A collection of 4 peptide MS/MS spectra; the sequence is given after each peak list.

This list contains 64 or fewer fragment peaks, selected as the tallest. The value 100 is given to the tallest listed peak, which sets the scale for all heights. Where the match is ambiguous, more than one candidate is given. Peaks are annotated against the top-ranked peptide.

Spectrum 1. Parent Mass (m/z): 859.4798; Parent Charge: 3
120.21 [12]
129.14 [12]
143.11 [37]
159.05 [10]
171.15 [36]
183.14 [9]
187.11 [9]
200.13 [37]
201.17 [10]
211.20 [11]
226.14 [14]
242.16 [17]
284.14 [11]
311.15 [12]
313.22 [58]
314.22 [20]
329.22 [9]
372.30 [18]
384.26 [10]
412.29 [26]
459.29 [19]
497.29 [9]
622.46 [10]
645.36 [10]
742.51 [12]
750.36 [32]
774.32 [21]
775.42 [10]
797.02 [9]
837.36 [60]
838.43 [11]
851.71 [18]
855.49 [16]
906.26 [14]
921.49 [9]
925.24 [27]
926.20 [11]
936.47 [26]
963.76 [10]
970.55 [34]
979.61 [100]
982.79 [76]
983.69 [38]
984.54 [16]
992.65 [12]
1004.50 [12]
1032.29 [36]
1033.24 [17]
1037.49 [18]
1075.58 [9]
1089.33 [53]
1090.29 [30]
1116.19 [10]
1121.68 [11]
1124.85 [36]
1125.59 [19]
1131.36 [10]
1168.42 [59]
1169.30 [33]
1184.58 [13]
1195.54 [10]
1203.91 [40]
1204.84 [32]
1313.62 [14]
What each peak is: y3 +PKK = 372.30 | y4 +S = 459.29 | y8 = 855.49 | y9 +H = 992.65 | y15^2+ = 851.71 | y16^2+ +F = 925.24 | y17^2+ +D = 982.79 | y18^2+ +V = 1032.29 | y19^2+ +N = 1089.33 | y20^2+ +A = 1124.85 | y20^3+ = 750.36 | y21^2+ +S = 1168.42 | y22^2+ +A = 1203.91 | b2 +GL = 171.15 | b3 +A = 242.16 | b4 +S = 329.22 | y1-H2O = 129.14 | b4-H2O = 311.15 | b11-H2O = 1075.58 | a2 = 143.11 | b6-NH3 or y9^2+ = 497.29 | y7 or y13^2+ = 742.51 | imm. F = 120.21
Peptide matches:
* GLASANVDFAFSLYKHLVALSPKK: 99%
Precursor error: +0.5 ppm; Backbone bonds with an ion: 12 of 23; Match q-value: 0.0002; From protein: Corticosteroid-binding globulin (SERPINA6, P08185); Neutral mass: 2575.418 Da; Stretches of unproven order: G1-L2, A10-K15, L17-L20, P22-K24

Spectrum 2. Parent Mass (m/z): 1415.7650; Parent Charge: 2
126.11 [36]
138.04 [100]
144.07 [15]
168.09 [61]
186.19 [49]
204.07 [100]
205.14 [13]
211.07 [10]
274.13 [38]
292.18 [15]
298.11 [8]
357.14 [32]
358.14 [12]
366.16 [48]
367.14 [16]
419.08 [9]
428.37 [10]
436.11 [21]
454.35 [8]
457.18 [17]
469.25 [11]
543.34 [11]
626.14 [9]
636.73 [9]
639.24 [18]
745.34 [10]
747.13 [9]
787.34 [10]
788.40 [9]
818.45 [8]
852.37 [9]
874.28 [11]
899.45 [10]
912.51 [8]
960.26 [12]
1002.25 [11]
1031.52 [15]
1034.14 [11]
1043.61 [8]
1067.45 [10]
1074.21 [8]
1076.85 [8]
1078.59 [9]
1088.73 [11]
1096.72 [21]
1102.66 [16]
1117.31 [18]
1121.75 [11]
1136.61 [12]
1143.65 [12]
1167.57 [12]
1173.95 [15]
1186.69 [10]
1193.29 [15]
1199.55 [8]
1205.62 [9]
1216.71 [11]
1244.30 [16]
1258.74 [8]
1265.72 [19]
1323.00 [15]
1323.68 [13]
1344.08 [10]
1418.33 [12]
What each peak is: y4 = 428.37 | y7 +TEE = 787.34 | y11 = 1143.65 | y12 +D = 1258.74 | y21^2+ = 1088.73 | y22^2+ +G = 1117.31 | y26^2+ = 1323.00 | b11 = 1096.72 | b9-NH3 = 852.37 | b11-H2O = 1078.59 | a5 = 457.18 | y3 or b4 = 357.14
Peptide matches:
* SVLGQLGITKVFSNGADLSGVTEEAPLK: 90%
Precursor error: +1.1 ppm; Backbone bonds with an ion: 8 of 27; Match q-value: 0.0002; From protein: Alpha-1-antitrypsin (SERPINA1, P01009); Neutral mass: 2829.515 Da; Stretches of unproven order: S1-V2, L3-L6, I8-V11, F12-A16, L18-V21, T22-E24, A25-K28

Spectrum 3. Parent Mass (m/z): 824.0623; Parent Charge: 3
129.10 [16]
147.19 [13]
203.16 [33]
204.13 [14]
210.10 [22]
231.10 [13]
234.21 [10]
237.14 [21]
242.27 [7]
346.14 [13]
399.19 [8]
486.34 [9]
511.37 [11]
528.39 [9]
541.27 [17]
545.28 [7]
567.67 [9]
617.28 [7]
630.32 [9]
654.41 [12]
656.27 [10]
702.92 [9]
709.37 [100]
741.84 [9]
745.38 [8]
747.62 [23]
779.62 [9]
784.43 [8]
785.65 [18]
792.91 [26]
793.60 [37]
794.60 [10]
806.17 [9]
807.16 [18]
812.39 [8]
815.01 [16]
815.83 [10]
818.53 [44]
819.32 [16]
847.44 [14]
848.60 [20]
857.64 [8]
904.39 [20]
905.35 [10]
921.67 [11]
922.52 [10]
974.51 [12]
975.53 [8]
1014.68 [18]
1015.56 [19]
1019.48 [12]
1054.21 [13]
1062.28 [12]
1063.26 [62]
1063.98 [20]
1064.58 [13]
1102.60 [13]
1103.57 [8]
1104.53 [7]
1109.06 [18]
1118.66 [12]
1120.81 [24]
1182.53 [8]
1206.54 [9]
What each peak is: y1 +K = 147.19 | y2 +S = 234.21 | y9 = 1015.56 | y11^2+ +EN = 630.32 | y14^2+ +PTQ = 792.91 | y16^2+ +EQ = 921.67 | y18^2+ +GE = 1014.68 | y19^2+ +P = 1063.26 | y19^3+ = 709.37 | y20^2+ +D = 1120.81 | y20^3+ = 747.62 | b2 +MV = 231.10 | b3 +D = 346.14 | y1-H2O = 129.10 | a2 = 203.16
Peptide matches:
* MVDPGEEQPTQENPKENTLVSK: 90%
Precursor error: -1.7 ppm; Backbone bonds with an ion: 9 of 21; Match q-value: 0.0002; From protein: Neuroendocrine convertase 1 (PCSK1, P29120); Neutral mass: 2469.165 Da; Stretches of unproven order: M1-V2, G5-E6, E7-Q8, P9-Q11, E12-N13, P14-V20

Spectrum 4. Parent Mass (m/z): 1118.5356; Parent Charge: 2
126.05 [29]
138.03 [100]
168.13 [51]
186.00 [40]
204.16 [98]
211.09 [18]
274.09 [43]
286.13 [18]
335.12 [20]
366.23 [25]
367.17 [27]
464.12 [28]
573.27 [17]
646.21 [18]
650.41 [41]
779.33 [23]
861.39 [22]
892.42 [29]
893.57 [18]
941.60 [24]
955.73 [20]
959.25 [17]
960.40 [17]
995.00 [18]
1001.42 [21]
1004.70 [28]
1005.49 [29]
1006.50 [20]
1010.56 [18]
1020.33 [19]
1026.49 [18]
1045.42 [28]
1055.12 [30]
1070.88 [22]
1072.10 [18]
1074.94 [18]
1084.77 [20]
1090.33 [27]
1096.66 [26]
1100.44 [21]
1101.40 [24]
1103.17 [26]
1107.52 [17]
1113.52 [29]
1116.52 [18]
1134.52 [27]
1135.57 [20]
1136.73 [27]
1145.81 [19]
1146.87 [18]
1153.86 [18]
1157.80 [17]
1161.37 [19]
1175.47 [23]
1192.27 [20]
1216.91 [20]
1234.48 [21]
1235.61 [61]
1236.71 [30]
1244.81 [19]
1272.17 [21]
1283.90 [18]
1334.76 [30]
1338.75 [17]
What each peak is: y2 +C[Carbamidomethyl]R = 335.12 | y3 +E = 464.12 | y5 +SV = 650.41 | y6 +E = 779.33 | y7 +L = 892.42 | y8 +L = 1005.49 | y9 +E = 1134.52 | y10 +T = 1235.61 | y11 +V = 1334.76 | b3 +VVS = 286.13 | b10 = 1001.42 | y9-H2O = 1116.52 | b4-H2O = 367.17 | y7 isotope = 893.57 | y8 isotope = 1006.50 | y9 isotope = 1135.57 | y10 isotope = 1236.71
Peptide matches:
* VVSVEDDGTVTELLESVEC[Carbamidomethyl]R: 99%
Precursor error: -0.5 ppm; Backbone bonds with an ion: 10 of 19; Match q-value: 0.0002; From protein: Transmembrane protein 132D (TMEM132D, Q14C87); Neutral mass: 2235.057 Da; Stretches of unproven order: V1-S3, V4-T9, S16-V17, C19-R20

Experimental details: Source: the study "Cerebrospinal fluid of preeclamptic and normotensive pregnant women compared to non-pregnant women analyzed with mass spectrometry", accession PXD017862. The sample comes from Homo sapiens. Digestion protease: trypsin. Instrument = Orbitrap Fusion Lumos. Low-resolution MS/MS; allow 0.5 m/z on fragment masses.